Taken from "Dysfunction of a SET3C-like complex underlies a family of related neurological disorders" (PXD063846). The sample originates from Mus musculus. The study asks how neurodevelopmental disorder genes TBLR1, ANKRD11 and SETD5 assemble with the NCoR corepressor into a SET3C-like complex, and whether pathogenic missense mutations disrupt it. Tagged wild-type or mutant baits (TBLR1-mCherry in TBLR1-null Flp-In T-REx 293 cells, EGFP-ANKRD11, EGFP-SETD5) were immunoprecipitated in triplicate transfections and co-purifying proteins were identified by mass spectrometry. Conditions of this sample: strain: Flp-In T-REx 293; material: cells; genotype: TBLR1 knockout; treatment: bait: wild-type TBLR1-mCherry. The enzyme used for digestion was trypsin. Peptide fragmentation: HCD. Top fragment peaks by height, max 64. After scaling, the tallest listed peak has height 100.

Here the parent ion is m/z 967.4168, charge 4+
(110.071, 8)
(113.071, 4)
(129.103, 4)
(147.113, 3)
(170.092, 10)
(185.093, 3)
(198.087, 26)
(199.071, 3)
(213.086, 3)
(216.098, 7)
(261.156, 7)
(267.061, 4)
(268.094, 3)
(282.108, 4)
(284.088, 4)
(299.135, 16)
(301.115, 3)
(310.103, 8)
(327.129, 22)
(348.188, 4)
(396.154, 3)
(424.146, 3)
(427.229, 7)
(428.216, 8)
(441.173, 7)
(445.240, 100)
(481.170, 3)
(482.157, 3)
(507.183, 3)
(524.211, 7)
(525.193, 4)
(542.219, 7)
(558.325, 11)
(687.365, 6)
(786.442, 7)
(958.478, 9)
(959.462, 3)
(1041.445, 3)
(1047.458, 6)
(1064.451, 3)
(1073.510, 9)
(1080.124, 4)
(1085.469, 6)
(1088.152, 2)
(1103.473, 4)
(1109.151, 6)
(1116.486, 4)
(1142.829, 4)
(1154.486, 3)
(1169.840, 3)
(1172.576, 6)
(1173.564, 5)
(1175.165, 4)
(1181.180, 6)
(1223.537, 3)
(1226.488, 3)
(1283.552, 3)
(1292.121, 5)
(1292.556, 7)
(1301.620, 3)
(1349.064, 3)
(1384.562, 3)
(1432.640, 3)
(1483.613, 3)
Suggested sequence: (+26.02)-NGENTANGEENGAHTIANNHTDM(+15.99)MEVDGDVEIPSNK, 0.55; or (+26.02)-NGENTANGEENGAHTIANNHTDMM(+15.99)EVDGDVEIPSNK, 0.30; or none of these, 0.15
The peaks do not settle the modification site.
Measured neutral mass: 3865.638 Da
Peak labels for the first candidate:
110.071,Imm-H
113.071,a1
129.103,y1-18
147.113,y1
170.092,a2
185.093,PS internal
198.087,b2
216.098,NT internal
261.156,y2
299.135,a3
301.115,GEN internal
310.103,b3-17
327.129,b3
348.188,y3
424.146,b4-17
427.229,y4-18
428.216,y4-17
441.173,b4
445.240,y4
524.211,b5-18
525.193,b5-17
542.219,b5
558.325,y5
687.365,y6
786.442,y7
958.478,y9
1047.458,y29(3+)
1073.510,y10
1085.469,y30(3+)
1109.151,y31(3+)
1116.486,y20(2+)
1142.829,y32(3+)
1172.576,y11
1223.537,y22(2+)
1283.552,y23-17(2+)
1301.620,y12
1483.613,b28(2+)